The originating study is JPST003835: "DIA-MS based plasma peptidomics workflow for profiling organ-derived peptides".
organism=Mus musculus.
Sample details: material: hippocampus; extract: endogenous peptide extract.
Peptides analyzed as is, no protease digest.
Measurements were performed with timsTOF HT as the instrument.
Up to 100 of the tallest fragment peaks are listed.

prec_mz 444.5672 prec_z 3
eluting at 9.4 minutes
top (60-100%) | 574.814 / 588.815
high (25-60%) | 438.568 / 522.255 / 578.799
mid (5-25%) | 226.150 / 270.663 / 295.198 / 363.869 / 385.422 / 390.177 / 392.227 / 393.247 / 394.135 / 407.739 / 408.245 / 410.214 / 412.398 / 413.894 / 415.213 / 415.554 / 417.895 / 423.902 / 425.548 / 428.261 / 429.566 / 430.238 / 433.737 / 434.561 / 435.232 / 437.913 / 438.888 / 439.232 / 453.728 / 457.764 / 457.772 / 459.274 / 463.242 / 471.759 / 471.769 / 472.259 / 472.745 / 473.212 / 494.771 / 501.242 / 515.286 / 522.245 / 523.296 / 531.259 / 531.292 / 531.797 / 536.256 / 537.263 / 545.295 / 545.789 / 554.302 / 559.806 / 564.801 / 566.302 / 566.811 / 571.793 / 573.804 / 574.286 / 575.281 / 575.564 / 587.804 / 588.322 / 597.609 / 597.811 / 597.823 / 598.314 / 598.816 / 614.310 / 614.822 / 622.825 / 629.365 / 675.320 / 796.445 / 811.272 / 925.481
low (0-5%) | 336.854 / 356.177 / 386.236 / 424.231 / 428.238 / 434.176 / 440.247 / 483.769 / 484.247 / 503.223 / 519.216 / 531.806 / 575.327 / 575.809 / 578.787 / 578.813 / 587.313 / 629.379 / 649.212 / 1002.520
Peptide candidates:
1. SALRSAAREFSH, 99%
Mods: none | Formula: C56H90N20O18 | Calculated mass: 1330.6742 Da | Explained intensity: 30% | Bond coverage: 9 of 11 | Source protein: Contactin-associated protein 1 (Cntnap1, O54991) | Protein positions: 1016-1027 | Order not shown by the fragments: L3-R4
Assignments: 390.18 y3, 519.22 y4, 675.32 y5, 587.31 y10(2+), 622.83 y11(2+), 415.55 y11(3+), 428.26 b4, 515.29 b5, 471.76 b9(2+), 545.30 b10(2+), 588.82 b11(2+), 522.26 y9-NH3(2+), 578.80 y10-NH3(2+), 614.31 y11-NH3(2+), 796.45 b8-NH3, 925.48 b9-NH3, 463.24 b9-NH3(2+), 438.57 p-H2O(3+), 438.89 p-NH3(3+)